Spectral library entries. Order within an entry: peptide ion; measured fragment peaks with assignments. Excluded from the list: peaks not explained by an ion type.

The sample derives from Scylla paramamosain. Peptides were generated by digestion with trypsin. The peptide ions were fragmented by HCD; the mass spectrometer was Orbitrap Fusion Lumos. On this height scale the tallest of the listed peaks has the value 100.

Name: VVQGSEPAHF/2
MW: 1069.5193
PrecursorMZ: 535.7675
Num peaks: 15
101.071 18 immonium Q
110.071 100 immonium H
120.081 13 immonium F
171.149 77 a2
199.144 18 b2
285.135 11 y2-H2O
303.145 82 y2
306.156 19 int. PAH
374.182 11 y3
427.693 14 y8-H2O^2
471.235 74 y4
582.266 11 y5-H2O
744.330 29 y7
854.378 12 y8-H2O
855.363 28 y8-NH3
P(correct): 99%